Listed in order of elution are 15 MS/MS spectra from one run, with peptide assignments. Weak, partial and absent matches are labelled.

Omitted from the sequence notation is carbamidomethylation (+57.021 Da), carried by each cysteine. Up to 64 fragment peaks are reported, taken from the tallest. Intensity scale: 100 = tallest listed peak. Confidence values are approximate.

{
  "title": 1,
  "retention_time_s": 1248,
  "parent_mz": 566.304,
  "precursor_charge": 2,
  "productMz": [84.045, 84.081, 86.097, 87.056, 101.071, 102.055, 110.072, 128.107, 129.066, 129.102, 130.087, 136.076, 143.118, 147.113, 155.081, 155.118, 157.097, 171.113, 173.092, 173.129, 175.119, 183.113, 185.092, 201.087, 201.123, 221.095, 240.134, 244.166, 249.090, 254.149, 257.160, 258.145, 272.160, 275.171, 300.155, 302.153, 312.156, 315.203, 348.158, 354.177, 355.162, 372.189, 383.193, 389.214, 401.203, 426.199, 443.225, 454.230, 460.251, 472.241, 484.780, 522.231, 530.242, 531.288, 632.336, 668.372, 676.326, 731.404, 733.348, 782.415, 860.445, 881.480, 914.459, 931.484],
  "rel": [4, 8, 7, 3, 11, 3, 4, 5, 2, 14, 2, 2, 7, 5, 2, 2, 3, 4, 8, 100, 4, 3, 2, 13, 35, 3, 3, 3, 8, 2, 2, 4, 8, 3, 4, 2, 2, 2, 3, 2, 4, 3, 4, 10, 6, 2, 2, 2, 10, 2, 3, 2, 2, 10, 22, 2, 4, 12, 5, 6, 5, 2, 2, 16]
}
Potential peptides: {"TVAEVTAANQK": "99%"}
Peaks accounted for: 173.129: a2, 201.123: b2, 632.336: y6, 931.484: y9, 129.102: y1-H2O, 201.087: internal AE, 731.404: y7, 101.071: imm(Q), 531.288: y5, 460.251: y4, 389.214: y3, 272.160: b3, 173.092: internal TA, 84.081: imm(K-NH3), 143.118: internal VA-CO, 401.203: b4, 147.113: y1, 860.445: y8, 300.155: internal VAE, 84.045: imm(E-H2O), 171.113: internal VA, 258.145: y2-NH3, 383.193: b4-H2O, 102.055: imm(E), 275.171: y2, 372.189: y3-NH3, 244.166: a3, 183.113: b2-H2O, 87.056: imm(N), 254.149: b3-H2O, 130.087: y1-NH3, 155.081: internal TA-H2O, 914.459: y9-NH3, 257.160: y2-H2O, 443.225: y4-NH3

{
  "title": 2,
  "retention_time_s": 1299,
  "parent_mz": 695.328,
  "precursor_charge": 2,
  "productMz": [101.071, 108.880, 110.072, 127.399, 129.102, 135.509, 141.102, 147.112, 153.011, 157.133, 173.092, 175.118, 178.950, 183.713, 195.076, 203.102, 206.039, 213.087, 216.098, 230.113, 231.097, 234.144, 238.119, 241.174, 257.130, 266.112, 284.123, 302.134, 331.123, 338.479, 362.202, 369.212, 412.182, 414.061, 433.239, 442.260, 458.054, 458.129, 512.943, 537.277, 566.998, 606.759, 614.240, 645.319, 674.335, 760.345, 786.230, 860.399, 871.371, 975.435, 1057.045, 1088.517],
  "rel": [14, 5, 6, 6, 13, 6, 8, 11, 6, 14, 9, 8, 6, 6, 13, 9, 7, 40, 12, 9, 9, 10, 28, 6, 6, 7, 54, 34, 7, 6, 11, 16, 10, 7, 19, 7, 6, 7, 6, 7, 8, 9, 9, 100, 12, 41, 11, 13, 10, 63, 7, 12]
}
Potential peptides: {"ETAISQDPDAQSK": "99%"}
Peaks accounted for: 645.319: y6, 975.435: y9, 284.123: b3-H2O, 760.345: y7, 213.087: b2-H2O, 302.134: b3, 433.239: y4, 101.071: imm(Q), 129.102: y1-H2O, 216.098: internal SQ, 1088.517: y10, 362.202: y3, 147.112: y1, 412.182: internal PDAQ, 234.144: y2, 871.371: y8-NH3, 203.102: a2, 231.097: b2, 173.092: internal TA, 331.123: internal SQD

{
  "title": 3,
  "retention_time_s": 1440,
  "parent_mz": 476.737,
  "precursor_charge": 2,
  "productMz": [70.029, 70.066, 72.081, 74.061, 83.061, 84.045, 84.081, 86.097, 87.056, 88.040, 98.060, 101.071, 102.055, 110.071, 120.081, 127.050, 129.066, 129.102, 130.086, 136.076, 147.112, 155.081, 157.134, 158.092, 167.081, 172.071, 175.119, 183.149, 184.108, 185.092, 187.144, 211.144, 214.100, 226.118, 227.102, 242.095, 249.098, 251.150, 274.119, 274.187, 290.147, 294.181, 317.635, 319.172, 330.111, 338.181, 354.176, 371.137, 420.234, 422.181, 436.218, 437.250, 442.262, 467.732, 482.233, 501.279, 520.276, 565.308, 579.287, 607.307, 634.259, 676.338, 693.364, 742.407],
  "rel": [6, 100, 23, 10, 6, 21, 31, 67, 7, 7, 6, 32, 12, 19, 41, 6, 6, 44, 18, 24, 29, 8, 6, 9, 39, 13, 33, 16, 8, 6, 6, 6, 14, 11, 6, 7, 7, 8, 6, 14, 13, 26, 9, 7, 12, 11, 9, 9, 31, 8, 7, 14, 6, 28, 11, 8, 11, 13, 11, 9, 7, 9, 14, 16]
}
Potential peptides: {"QMQQYVR": "99%"}
Peaks accounted for: 175.119: y1, 101.071: a1, 467.732: parent-H2O²⁺, 136.076: imm(Y), 72.081: imm(V), 84.045: imm(Q-NH3), 274.187: y2, 437.250: y3, 693.364: y5, 565.308: y4, 158.092: y1-NH3, 676.338: y5-NH3, 371.137: b3-NH3, 242.095: b2-H2O

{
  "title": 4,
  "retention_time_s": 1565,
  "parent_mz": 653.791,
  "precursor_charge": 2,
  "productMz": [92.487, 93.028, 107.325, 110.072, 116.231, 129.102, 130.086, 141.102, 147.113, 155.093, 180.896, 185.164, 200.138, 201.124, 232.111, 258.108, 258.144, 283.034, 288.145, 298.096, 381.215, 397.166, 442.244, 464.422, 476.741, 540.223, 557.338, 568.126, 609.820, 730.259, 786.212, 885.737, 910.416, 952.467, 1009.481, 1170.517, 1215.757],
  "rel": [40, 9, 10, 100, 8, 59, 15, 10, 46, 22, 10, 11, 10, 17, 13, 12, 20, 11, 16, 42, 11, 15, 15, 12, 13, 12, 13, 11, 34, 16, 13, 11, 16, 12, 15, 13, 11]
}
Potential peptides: {"HCVSMDTSLEK": "90%"}
Peaks accounted for: 110.072: imm(H), 129.102: y1-H2O, 147.113: y1, 298.096: b2, 258.144: y2-H2O, 910.416: y8, 730.259: b6, 1009.481: y9, 130.086: y1-NH3, 397.166: b3

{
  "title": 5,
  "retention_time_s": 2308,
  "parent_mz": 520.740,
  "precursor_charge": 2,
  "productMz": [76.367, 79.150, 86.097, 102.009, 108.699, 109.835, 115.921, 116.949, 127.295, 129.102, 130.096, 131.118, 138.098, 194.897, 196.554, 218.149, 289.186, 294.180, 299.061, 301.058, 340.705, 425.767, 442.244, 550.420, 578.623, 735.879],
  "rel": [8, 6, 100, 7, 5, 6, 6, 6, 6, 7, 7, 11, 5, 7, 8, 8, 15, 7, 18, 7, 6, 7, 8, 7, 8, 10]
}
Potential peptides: {"ICDFTDAAK": "90%"}
Peaks accounted for: 86.097: imm(L/I), 289.186: y3, 218.149: y2, 129.102: y1-H2O

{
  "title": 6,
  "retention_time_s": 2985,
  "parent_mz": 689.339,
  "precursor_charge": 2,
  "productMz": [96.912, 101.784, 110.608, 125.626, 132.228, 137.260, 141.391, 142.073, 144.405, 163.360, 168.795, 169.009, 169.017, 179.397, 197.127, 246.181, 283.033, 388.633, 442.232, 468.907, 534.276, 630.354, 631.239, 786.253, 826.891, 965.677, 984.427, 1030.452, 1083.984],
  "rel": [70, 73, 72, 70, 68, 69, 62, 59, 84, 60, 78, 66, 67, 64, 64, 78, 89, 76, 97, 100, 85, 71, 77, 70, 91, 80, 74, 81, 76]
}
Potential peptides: {"CIFIYFNCIK": "60%", "something else": "40%"}
Peaks accounted for: 534.276: b4

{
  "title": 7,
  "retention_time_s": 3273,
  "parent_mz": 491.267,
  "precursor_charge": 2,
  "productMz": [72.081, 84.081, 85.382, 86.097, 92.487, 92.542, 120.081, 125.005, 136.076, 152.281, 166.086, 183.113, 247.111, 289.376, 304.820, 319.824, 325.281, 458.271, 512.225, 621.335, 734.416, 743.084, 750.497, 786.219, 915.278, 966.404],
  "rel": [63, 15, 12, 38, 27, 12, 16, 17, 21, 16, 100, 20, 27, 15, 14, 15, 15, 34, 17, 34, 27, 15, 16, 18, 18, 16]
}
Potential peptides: {"ISRTYWR": "80%", "something else": "20%"}
Peaks accounted for: 86.097: imm(L/I), 458.271: b4, 621.335: b5, 136.076: imm(Y), 183.113: b2-H2O

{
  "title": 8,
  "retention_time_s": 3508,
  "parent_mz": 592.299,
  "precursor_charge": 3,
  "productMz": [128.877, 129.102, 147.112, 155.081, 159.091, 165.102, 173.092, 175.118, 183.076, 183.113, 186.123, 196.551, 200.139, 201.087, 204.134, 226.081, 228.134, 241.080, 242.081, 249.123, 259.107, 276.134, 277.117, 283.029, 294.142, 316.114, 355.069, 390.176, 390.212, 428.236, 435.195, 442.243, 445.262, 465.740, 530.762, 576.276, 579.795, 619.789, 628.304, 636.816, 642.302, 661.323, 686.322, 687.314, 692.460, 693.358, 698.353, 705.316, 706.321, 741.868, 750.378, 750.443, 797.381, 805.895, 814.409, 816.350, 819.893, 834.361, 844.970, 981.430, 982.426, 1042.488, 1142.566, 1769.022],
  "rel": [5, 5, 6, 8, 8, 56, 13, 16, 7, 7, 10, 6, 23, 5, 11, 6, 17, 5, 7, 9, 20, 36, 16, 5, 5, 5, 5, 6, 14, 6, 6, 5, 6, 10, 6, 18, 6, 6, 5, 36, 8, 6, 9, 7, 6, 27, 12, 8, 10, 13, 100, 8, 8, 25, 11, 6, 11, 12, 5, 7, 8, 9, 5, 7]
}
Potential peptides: {"FQNINVENIEENRR": "99%"}
Peaks accounted for: 750.378: y12²⁺, 276.134: b2, 636.816: y10²⁺, 693.358: y11²⁺, 805.895: y13-NH3²⁺, 200.139: internal NI-CO, 259.107: b2-NH3, 228.134: internal NI, 175.118: y1, 741.868: y12-NH3²⁺, 698.353: b6-H2O, 814.409: y13²⁺, 465.740: y7²⁺, 1042.488: y8-NH3, 686.322: y5-NH3, 579.795: y9²⁺, 428.236: y3-NH3, 445.262: y3, 390.176: b3, 628.304: y10-NH3²⁺

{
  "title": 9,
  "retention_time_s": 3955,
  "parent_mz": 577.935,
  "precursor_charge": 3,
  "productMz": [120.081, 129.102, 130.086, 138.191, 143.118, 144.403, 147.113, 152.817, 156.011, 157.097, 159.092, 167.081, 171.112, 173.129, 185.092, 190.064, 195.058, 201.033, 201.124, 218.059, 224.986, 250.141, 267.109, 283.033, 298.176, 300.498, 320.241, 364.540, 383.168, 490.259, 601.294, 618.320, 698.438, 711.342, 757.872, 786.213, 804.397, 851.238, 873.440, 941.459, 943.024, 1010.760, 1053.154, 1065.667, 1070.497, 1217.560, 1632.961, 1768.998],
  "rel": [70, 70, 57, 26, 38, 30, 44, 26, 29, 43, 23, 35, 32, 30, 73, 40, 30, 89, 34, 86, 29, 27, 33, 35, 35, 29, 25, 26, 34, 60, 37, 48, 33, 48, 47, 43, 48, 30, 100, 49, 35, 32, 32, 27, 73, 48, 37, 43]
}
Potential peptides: {"GCPSLFEHWQSQQK": "99%"}
Peaks accounted for: 218.059: b2, 1070.497: y8, 129.102: y1-H2O, 120.081: imm(F), 490.259: y4, 130.086: y1-NH3, 941.459: y7, 711.342: internal PSLFEH, 804.397: y6, 1217.560: y9, 618.320: y5, 757.872: y12²⁺, 147.113: y1, 190.064: a2, 601.294: y5-NH3, 298.176: internal PSL, 159.092: imm(W)

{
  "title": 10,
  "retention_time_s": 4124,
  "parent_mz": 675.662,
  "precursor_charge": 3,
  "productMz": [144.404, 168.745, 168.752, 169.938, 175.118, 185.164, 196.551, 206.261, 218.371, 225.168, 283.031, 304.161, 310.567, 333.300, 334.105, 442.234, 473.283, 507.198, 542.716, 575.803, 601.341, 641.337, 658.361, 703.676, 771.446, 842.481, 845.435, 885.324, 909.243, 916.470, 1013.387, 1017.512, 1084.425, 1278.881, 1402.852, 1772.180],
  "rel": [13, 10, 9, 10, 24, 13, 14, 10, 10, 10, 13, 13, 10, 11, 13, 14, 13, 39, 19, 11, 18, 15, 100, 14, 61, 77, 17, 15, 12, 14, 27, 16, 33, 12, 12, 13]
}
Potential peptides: {"CSHWAEGGAGAVALGQAVQR": "90%"}
Peaks accounted for: 658.361: y6, 842.481: y8, 771.446: y7, 507.198: b10²⁺, 1084.425: b11, 1013.387: b10, 175.118: y1, 542.716: b11²⁺, 601.341: y5, 885.324: b8, 641.337: y6-NH3, 473.283: y4

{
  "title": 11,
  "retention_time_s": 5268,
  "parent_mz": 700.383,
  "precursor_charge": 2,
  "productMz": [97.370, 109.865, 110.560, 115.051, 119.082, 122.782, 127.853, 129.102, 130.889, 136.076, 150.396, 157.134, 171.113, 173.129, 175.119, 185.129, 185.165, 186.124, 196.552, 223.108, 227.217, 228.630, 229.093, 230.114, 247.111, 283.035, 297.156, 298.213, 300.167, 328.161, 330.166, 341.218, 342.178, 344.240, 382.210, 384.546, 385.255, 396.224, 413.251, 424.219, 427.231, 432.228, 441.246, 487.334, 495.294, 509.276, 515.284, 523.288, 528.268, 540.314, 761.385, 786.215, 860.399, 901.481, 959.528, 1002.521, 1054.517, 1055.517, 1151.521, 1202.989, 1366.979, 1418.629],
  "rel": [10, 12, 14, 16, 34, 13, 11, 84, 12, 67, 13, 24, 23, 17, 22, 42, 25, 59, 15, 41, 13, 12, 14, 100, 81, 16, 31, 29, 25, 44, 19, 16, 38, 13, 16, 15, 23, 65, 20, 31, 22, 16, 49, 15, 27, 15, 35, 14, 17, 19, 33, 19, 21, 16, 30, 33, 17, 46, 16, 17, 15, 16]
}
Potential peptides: {"LGGNVVVSLEGKPM": "99%"}
Peaks accounted for: 247.111: y2, 441.246: b5, 342.178: b4, 761.385: y7, 424.219: b5-NH3, 959.528: y9, 171.113: b2, 413.251: a5, 540.314: b6, 432.228: y4, 523.288: b6-NH3

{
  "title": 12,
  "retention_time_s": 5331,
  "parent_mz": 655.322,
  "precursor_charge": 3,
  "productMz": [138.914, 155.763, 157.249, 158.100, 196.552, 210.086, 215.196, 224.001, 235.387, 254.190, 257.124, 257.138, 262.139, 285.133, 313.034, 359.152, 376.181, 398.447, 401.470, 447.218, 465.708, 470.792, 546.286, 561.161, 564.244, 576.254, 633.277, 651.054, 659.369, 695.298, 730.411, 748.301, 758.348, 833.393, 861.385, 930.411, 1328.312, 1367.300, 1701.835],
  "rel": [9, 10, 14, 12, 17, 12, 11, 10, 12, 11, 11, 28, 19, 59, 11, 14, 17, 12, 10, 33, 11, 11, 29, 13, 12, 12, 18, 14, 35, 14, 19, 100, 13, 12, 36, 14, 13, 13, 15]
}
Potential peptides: {"HFSGFGDISTNAAIVANDK": "99%"}
Peaks accounted for: 748.301: b7, 285.133: b2, 861.385: b8, 659.369: y6, 447.218: y4, 546.286: y5, 257.138: a2, 262.139: y2, 730.411: y7, 633.277: b6, 376.181: y3, 930.411: b9-H2O, 359.152: y3-NH3, 576.254: b5, 833.393: a8, 257.124: internal NAA, 465.708: b9-H2O²⁺

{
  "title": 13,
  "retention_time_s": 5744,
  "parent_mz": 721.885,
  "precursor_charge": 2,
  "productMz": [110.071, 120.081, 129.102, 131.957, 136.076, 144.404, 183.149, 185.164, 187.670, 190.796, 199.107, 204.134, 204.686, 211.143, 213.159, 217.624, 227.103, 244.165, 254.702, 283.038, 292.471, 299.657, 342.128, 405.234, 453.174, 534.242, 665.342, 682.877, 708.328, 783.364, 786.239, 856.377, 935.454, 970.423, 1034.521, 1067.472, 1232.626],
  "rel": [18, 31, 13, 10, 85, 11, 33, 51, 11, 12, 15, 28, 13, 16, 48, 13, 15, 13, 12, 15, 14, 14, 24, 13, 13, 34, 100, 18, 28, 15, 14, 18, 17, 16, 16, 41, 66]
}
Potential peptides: {"IPPTVNLQEFER": "90%"}
Peaks accounted for: 665.342: y11²⁺, 1232.626: y10, 183.149: a2, 120.081: imm(F), 708.328: y5, 935.454: y7, 211.143: b2, 1034.521: y8

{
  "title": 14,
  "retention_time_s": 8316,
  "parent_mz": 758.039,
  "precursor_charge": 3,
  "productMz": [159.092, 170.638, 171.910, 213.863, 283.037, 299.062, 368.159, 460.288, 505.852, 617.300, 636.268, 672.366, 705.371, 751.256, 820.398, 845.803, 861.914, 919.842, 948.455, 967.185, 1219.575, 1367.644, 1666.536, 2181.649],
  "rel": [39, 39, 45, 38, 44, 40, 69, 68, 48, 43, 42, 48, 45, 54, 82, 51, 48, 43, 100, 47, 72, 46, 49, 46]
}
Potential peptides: {"GYFIQPTVFGDVQDNMTIAR": "90%"}
Peaks accounted for: 948.455: y8, 820.398: y7, 1219.575: y11, 368.159: b3, 460.288: y4, 705.371: y6

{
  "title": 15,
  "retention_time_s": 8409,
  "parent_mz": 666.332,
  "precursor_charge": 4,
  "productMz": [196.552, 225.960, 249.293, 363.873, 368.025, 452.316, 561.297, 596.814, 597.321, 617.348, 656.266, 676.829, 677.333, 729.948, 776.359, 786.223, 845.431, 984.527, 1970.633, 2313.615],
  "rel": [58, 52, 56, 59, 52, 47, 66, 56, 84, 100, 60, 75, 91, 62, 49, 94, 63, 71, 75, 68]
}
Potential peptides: {"RAILCGIEAHACIACTTFDLLEK": "60%", "something else": "40%"}
Peaks accounted for: 617.348: y5, 677.333: b12²⁺ 13C, 597.321: b5-NH3, 676.829: b12²⁺, 984.527: b9, 561.297: b10²⁺, 596.814: b11²⁺

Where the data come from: In terms of species, the sample is from Sparus aurata. Conditions of this sample: material: liver; trial: net handling; time: 45 days. Peptides were generated by digestion with trypsin. Which instrument? Q Exactive.